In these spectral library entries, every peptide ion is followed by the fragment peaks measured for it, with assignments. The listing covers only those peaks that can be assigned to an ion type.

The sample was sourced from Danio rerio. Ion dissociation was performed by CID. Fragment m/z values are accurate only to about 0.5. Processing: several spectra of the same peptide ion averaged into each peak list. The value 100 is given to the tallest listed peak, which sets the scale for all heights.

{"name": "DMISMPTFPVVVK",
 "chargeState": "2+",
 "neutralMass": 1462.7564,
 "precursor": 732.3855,
 "peaks": {"360.20": [5, "b3"], "429.20": [5, "b4-18"], "447.20": [17, "b4"], "448.20": [3, "b4+i"], "541.40": [7, "y5"], "560.20": [24, "b5-18"], "561.20": [8, "b5-18+i"], "578.20": [18, "b5"], "868.60": [4, "y8-18"], "886.60": [100, "y8"], "887.60": [55, "y8+i"], "1017.60": [6, "y9"], "1104.80": [16, "y10"], "1105.80": [14, "y10+i"], "1217.80": [2, "y11"]}}
ID confidence: 0.99

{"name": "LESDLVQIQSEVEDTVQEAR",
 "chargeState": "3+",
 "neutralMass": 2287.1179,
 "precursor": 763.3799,
 "peaks": {"374.80": [30, "y3"], "486.00": [13, "y4-17"], "503.00": [72, "y4"], "558.00": [17, "b5"], "602.20": [16, "y5"], "631.60": [17, "y11^2"], "657.20": [69, "b6"], "658.20": [23, "b6+i"], "671.20": [23, "b12^2"], "695.60": [42, "y12^2"], "703.20": [15, "y6"], "735.60": [17, "b13^2"], "752.20": [50, "y13^2"], "757.40": [100, "parent-18^3"], "785.20": [25, "b7"], "816.60": [80, "y14^2"], "818.20": [23, "y7"], "843.60": [26, "b15^2"], "884.20": [72, "b16-18^2"], "893.20": [30, "b16^2"], "898.20": [30, "b8"], "947.20": [17, "y8"], "957.20": [12, "b17^2"], "1022.20": [54, "b18^2"], "1026.40": [23, "b9"], "1057.80": [68, "b19^2"]}}
ID confidence: 0.99

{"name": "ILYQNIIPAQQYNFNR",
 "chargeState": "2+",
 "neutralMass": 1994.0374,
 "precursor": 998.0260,
 "peaks": {"550.20": [6, "y4"], "551.20": [2, "y4+i"], "615.40": [3, "b5-17"], "632.40": [3, "b5"], "713.40": [8, "y5"], "728.40": [7, "b6-17"], "729.40": [4, "b6-17+i"], "745.40": [7, "b6"], "823.40": [3, "y6-18"], "824.40": [3, "y6-17"], "841.40": [22, "y6"], "842.40": [9, "y6+i"], "858.60": [14, "b7"], "859.60": [6, "b7+i"], "952.40": [2, "y7-17"], "969.40": [3, "y7"], "1040.60": [3, "y8"], "1041.60": [2, "y8+i"], "1136.80": [4, "b10-18"], "1137.60": [100, "y9"], "1138.60": [53, "y9+i"], "1250.60": [21, "y10"], "1251.60": [15, "y10+i"], "1282.60": [4, "b11"]}}
ID confidence: 0.99

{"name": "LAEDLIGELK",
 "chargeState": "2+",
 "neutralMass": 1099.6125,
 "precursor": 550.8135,
 "peaks": {"185.00": [15, "b2"], "260.20": [23, "y2"], "314.20": [9, "b3"], "371.20": [7, "y3-18"], "389.40": [6, "y3"], "429.20": [8, "b4"], "430.20": [3, "b4+i"], "446.40": [91, "y4"], "447.40": [16, "y4+i"], "524.40": [14, "b5-18"], "559.40": [39, "y5"], "560.40": [11, "y5+i"], "637.40": [7, "b6-18"], "655.40": [29, "b6"], "656.40": [9, "b6+i"], "672.40": [25, "y6"], "673.40": [10, "y6+i"], "712.40": [10, "b7"], "787.60": [35, "y7"], "788.60": [19, "y7+i"], "823.40": [5, "b8-18"], "841.40": [11, "b8"], "842.40": [4, "b8+i"], "898.60": [7, "y8-18"], "916.60": [100, "y8"], "917.60": [48, "y8+i"], "954.60": [10, "b9"], "987.60": [16, "y9"], "988.60": [9, "y9+i"]}}
ID confidence: 0.99